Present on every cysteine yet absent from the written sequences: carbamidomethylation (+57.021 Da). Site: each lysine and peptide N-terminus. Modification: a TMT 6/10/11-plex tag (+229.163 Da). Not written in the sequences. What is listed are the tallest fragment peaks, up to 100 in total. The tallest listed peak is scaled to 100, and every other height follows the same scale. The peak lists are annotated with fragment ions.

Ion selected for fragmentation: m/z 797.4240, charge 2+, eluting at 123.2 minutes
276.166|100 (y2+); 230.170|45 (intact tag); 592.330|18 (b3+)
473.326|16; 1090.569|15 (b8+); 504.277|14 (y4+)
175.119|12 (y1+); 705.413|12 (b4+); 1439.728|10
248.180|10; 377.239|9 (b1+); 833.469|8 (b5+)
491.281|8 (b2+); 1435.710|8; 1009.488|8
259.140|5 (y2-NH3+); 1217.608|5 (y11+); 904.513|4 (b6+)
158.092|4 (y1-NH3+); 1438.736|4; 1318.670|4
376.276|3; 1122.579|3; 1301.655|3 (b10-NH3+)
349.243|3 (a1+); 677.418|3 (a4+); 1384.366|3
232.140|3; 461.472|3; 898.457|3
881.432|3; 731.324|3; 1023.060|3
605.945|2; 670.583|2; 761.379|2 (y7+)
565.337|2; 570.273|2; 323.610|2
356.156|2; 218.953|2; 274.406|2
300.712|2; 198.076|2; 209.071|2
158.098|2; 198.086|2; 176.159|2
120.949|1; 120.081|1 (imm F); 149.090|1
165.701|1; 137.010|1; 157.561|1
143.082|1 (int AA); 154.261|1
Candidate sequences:
1) FNTIQAADIDTR (very high, 99%)
Elemental formula: C66[13C]4H113N18[15N]O23
Theoretical neutral mass: 1592.8361 Da
Mass error: -1.7 ppm
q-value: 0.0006
Protein match: Actin-related protein 2 (ACTR2, P61160)
Residues: 283-294
Protein's organism: Homo sapiens
Termini: one end was not made by the enzyme
Order taken from the database: A7-D8, I9-D10

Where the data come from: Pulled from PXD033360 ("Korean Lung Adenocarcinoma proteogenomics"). The sample comes from Homo sapiens. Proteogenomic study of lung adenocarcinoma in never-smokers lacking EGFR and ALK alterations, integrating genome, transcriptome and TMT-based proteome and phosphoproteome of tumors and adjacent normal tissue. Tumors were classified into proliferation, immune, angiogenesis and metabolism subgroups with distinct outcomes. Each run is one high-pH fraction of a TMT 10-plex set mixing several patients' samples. The sample: material: lung tissue; clinical group: never-smoker lung adenocarcinoma without EGFR or ALK alteration; extract: tryptic peptides, high-pH reversed-phase fraction, global proteome; fraction: 12. Protease for the digest: trypsin. Setup: Q Exactive, HCD.